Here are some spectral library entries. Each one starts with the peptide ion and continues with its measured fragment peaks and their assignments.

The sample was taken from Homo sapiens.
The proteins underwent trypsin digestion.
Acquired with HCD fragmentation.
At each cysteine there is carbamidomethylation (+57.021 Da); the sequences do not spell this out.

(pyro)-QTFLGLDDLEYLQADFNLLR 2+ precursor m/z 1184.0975
101.0709	0.031 [imm(Q)]
116.6931	0.032
120.0805	0.202 [imm(F)]
121.0281	0.144
123.0434	0.030
126.0545	0.347
134.5184	0.031
136.4720	0.028
138.0544	0.508
143.4743	0.030
144.0648	0.138
149.1957	0.036
150.9702	0.030
154.0493	0.034
165.0899	0.053
167.0332	0.061
168.0646	0.243
175.1187	0.226 [y1+]
179.0336	0.052
185.0597	0.031
186.0753	0.293
197.0437	0.127
204.0858	0.892
214.0707	0.039
227.1745	0.039
240.1823	0.034
256.0810	0.037
268.1653	0.049
274.0905	1.000
286.1389	0.034 [int(GLD)]
288.2011	0.053 [y2+]
292.1014	0.411
344.4172	0.037
361.5891	0.030
362.1062	0.056
366.1380	0.824
369.1767	0.031
396.2234	0.115
445.2403	0.072 [a4+]
451.2250	0.033
473.2376	0.248 [b4+]
489.1726	0.034
507.2666	0.035
514.2487	0.073
515.3273	0.211 [y4+]
530.2585	0.517 [b5+]
619.2614	0.044
641.7163	0.039
643.3421	0.333 [b6+]
644.2947	0.040
657.2311	0.193
662.3952	0.194 [y5+]
695.3369	0.058
746.3773	0.052
755.4272	0.330
758.3683	0.050 [b7+]
768.4446	0.036
777.4222	0.349 [y6+]
778.3568	0.339
781.3524	0.048
790.1667	0.044
848.4597	0.443 [y7+]
849.3853	0.146
873.3932	0.274 [b8+]
885.4302	0.034
895.4586	0.057
942.4836	0.061
948.9788	0.045
959.4937	0.047 [y8-NH3+]
974.4656	0.053
976.5175	0.527 [y8+]
986.4819	0.215 [b9+]
1057.5190	0.043
1061.9855	0.044
1064.5555	0.046
1089.6024	0.271 [y9+]
1097.5013	0.049 [b10-H2O+]
1115.5223	0.263 [b10+]
1156.5841	0.058
1160.5710	0.054
1161.5789	0.057
1252.6660	0.359 [y10+]
1278.5840	0.072 [b11+]
1381.7013	0.254 [y11+]
1383.7205	0.046
1391.6630	0.068 [b12+]
1392.6622	0.125
1477.1719	0.046
1591.7600	0.054
1724.8326	0.141 [y14+]
Probability: 0.99

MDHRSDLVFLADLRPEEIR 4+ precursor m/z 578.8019
110.0719	0.012 [imm(H)]
112.0877	0.010 [imm(R-NH3)]
120.0812	0.227 [imm(F)]
136.0761	0.013
158.0924	0.015 [y1-NH3+]
174.0566	0.013
175.1193	0.099 [y1+]
185.1282	0.015 [int(LA)]
201.1229	0.013
219.0796	0.012 [a2+]
219.1494	0.014 [int(VF-CO)]
233.1655	0.078 [int(FL-CO)]
247.0746	0.012 [b2+]
247.1462	0.014 [int(VF)]
248.6164	0.045
249.0959	0.011
253.1654	0.036
261.1600	0.058 [int(FL)]
270.1916	0.021 [y2-H2O+]
288.2031	0.320 [y2+]
300.1543	0.018 [int(LAD)]
301.1421	0.018
332.1339	0.011
355.0730	0.028
357.0683	0.016
371.6511	0.364 [b6++]
405.2313	0.010
414.1971	0.094
417.2495	0.015 [y3+]
419.6881	0.011
428.1921	0.252 [b7++]
447.2226	0.020 [int(FLAD)]
453.9147	0.011
456.2607	0.011 [int(ADLR)]
456.7675	1.000 [y7++]
463.7312	0.086
477.7282	0.146 [b8++]
496.2271	0.081 [int(DHRS)]
514.2800	0.063 [y8++]
549.7996	0.243 [y9++]
551.2542	0.078
551.7634	0.061
569.3256	0.011
597.3395	0.014 [y10-H2O++]
606.3406	0.324 [y10++]
607.8346	0.013
608.2998	0.016
609.3090	0.071
625.3313	0.094 [y5-H2O+]
643.3424	0.136 [y5+]
679.8758	0.706 [y11++]
689.3774	0.136 [y17+++]
708.3794	0.046
727.7159	0.102 [y18+++]
728.3932	0.081
729.4095	0.092 [y12++]
742.2916	0.160 [b6+]
783.4046	0.013
785.9527	0.045 [y13++]
786.4491	0.057 [y13++ iso1]
811.3945	0.024
855.3759	0.229 [b7+]
887.4756	0.017
889.9616	0.018
924.4648	0.016
926.4500	0.040 [a8+]
942.5027	0.014
954.4497	0.186 [b8+]
956.4421	0.019
1010.5093	0.023
1071.5487	0.038
1072.5516	0.041
1082.5543	0.037 [y18-NH3++]
1101.5188	0.065 [b9+]
1102.4999	0.022
1154.6066	0.015
Probability: 0.99

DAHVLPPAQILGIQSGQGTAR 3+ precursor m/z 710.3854
110.0713	0.019 [imm(H)]
143.1174	0.040 [int(LG-CO)]
171.1120	0.031 [int(LG)]
175.1185	0.061 [y1+]
185.1643	0.037 [int(VL-CO)]
199.1804	0.034 [int(IL-CO)]
201.1228	0.065
203.1204	0.014
213.1584	0.014 [int(VL)]
227.1745	0.018 [int(IL)]
229.1169	0.187
242.1490	0.053 [int(QI)]
246.1548	0.048 [y2+]
266.1485	0.034 [int(PPA)]
283.1744	0.017
284.1980	0.054 [int(ILG)]
294.9506	0.015
297.1545	0.053 [int(PAQ)]
299.1695	0.013 [int(GIQ)]
305.9895	0.038
313.0223	0.014
317.1709	0.108 [b6++]
324.1297	0.129 [b3+]
337.0203	0.101
342.2020	0.115
347.2003	0.013 [y3+]
365.6969	0.166 [b7++]
393.6956	0.067 [y8-H2O++]
394.2070	0.308 [int(PPAQ)]
394.6918	0.014
401.2149	0.139 [b8++]
402.7011	0.019 [y8++]
404.2249	0.101 [y4+]
408.7021	0.014
409.7291	0.100
423.1981	0.236 [b4+]
451.2429	0.033
459.2437	0.029 [y9++]
465.2447	0.394 [b9++]
479.2970	0.015
499.2795	0.014
500.7624	0.033
501.2637	0.039
507.2900	0.100 [int(PPAQI)]
508.2896	0.112 [a5+]
520.2278	0.014
521.7861	0.306 [b10++]
532.2817	0.050 [y5+]
535.2906	0.015 [y11-H2O++]
536.2813	0.546 [b5+]
544.2968	0.015 [y11++]
544.7964	0.032
550.2967	0.050
557.3008	0.014
578.3321	0.055 [b11++]
589.3032	0.333 [y6+]
606.8378	0.145 [b12++]
620.3723	0.053 [int(PPAQIL)]
633.3342	0.125 [b6+]
648.2779	0.034
658.3241	0.032 [y7-H2O+]
659.3114	0.040 [y7-NH3+]
663.3796	0.012 [b13++]
663.8813	0.014 [b13++ iso1]
676.3354	0.586 [y7+]
677.3303	0.202
761.3684	0.042
762.3623	0.014
786.3794	0.054 [y8-H2O+]
787.3745	0.112 [y8-NH3+]
789.3870	0.014
790.4772	0.030
797.4369	0.050 [y16++]
797.9398	0.070 [y16++ iso1]
801.4232	0.165 [b8+]
804.3934	0.574 [y8+]
818.4470	0.015
892.4074	0.049
901.4477	0.047
917.4783	0.167 [y9+]
929.4810	0.622 [b9+]
956.4942	0.039 [y10-H2O+]
957.4839	0.072
974.4982	1.000 [y10+]
979.4377	0.184
1042.5645	0.146 [b10+]
1044.5608	0.029
1078.5096	0.070
1079.5072	0.078
1087.5828	0.265 [y11+]
1088.3628	0.018
1155.6483	0.017 [b11+]
1157.6448	0.013
1190.5533	0.019
1191.5796	0.067
1200.6700	0.064 [y12+]
1212.6644	0.093 [b12+]
1214.6663	0.032
1326.7590	0.014
1612.1388	0.012
Probability: 0.99

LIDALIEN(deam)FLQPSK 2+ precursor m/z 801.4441
110.0719	0.019
120.0814	0.083 [imm(F)]
129.1028	0.094 [y1-H2O+]
130.0865	0.038 [y1-NH3+]
136.0760	0.049
147.1131	0.092 [y1+]
157.1340	0.035 [int(AL-CO)]
159.0913	0.013
175.1197	0.033
185.0924	0.042 [int(PS)]
185.1284	0.063 [int(AL)]
187.0719	0.058 [int(DA)]
199.1810	0.525 [a2+]
216.1356	0.014 [y2-H2O+]
227.1760	0.257 [b2+]
229.1184	0.034 [int(ID)]
234.1458	0.103 [y2+]
235.1072	0.015 [int(N(deam)F-CO)]
242.1499	0.040 [int(LQ)]
243.1347	0.039 [int(IE)]
253.1920	0.016
263.1020	0.017 [int(N(deam)F)]
267.2432	0.016
272.1595	0.029
295.2389	0.034
298.2133	0.064 [int(ALI)]
300.1561	0.508 [int(IDA)]
313.1876	0.072 [y3-H2O+]
328.1509	0.013
331.1983	1.000 [y3+]
342.2032	0.410 [b3+]
368.2189	0.017
374.1351	0.018 [int(EN(deam)F-H2O)]
376.1869	0.015 [int(N(deam)FL)]
385.2460	0.142 [a4+]
392.1456	0.015 [int(EN(deam)F)]
395.2287	0.037 [b4-H2O+]
411.2982	0.016
413.2401	0.851 [b4+]
441.2453	0.103 [y4-H2O+]
442.2300	0.197 [y4-NH3+]
448.2548	0.018
455.2896	0.016
459.2656	0.094
477.2371	0.013
480.3196	0.016
481.3055	0.087
487.2196	0.058
488.3202	0.014
498.3283	0.140 [a5+]
501.2684	0.029
503.1780	0.016
504.2478	0.048 [int(N(deam)FLQ)]
505.2330	0.044 [int(IEN(deam)F)]
508.3130	0.015 [b5-H2O+]
522.2550	0.033
524.2765	0.013
526.3248	0.393 [b5+]
542.2838	0.052
572.3444	0.108 [y5+]
573.3402	0.015
611.4149	0.013 [a6+]
615.2748	0.039
616.2623	0.031
617.3571	0.033
618.3177	0.013
633.2888	0.094
639.4092	0.061 [b6+]
655.3699	0.058
697.3917	0.018
699.2998	0.040
719.4109	0.282 [y6+]
721.4285	0.025
728.3640	0.016
730.4418	0.040
746.3755	0.067
768.4509	0.046 [b7+]
788.4195	0.014
804.3821	0.013
816.4368	0.016
817.4207	0.017
834.4367	0.354 [y7+]
859.4657	0.031
917.4485	0.021
938.4498	0.017
945.4688	0.107 [y8-H2O+]
947.4880	0.017
963.4811	0.596 [y8+]
1035.5074	0.211
1045.5167	0.017
1046.5358	0.013
1058.5565	0.032 [y9-H2O+]
1076.5664	0.545 [y9+]
1171.6035	0.037
1189.6566	0.176 [y10+]
1198.5790	0.012
1260.6888	0.089 [y11+]
1357.6904	0.013
1358.6978	0.017 [y12-NH3+]
1375.7117	0.213 [y12+]
Probability: 0.99